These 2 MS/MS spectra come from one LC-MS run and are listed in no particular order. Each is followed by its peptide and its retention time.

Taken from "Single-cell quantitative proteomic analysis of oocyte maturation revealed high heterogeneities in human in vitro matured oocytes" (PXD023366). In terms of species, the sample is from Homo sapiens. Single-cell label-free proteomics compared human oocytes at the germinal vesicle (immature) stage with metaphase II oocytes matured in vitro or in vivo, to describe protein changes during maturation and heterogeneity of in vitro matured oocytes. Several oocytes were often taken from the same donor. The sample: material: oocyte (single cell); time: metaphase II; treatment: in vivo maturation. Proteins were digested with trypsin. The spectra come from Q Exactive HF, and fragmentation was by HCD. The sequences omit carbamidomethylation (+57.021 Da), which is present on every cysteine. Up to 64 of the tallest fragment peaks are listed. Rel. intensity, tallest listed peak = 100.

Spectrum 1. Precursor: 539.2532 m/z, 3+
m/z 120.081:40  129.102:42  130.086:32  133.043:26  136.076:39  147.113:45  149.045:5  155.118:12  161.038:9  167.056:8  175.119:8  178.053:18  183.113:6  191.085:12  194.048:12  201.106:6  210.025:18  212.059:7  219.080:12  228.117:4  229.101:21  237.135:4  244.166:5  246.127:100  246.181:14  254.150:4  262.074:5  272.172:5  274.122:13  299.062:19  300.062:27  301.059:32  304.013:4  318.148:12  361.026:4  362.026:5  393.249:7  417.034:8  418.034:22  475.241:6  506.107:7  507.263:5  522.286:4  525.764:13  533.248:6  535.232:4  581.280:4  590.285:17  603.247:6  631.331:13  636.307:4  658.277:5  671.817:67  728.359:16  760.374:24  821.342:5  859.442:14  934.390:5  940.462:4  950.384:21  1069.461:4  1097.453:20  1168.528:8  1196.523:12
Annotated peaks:
147.113,y1 +K
246.181,y2 +V
393.249,y3 +F
525.764,y8^2+
590.285,y9^2+ +E
671.817,y10^2+ +Y
728.359,y11^2+ +L
274.122,b2 +CL
129.102,y1-H2O
130.086,y1-NH3
581.280,y9-H2O^2+
603.247,b9-H2O^2+
133.043,a1
246.127,a2
533.248,parent-H2O^3+
120.081,F immonium
136.076,Y immonium
Match: CLYENREEEFVK [very strong, 99%]
tR = 19.1 min

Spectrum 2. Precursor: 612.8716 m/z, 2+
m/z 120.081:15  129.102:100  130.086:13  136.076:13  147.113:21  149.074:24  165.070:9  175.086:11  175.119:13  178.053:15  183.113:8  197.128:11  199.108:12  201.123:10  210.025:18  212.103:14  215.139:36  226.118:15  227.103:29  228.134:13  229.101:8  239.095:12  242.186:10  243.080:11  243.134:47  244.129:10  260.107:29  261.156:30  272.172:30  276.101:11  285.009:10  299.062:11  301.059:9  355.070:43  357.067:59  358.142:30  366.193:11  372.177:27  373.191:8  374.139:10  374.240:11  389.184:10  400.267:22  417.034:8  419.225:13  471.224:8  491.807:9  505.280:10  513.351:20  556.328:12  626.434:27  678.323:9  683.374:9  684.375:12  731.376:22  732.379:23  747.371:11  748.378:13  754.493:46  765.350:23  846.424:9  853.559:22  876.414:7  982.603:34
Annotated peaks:
175.119,y1 +R
272.172,y2 +P
400.267,y3 +K
513.351,y4 +L
626.434,y5 +L
754.493,y6 +Q
853.559,y7 +V
982.603,y8 +E
491.807,y8^2+
556.328,y9^2+ +E
243.134,b2 +LE
372.177,b3 +E
215.139,a2
Match: LEEVQLLKPR [very strong, 99%]
tR = 40.1 min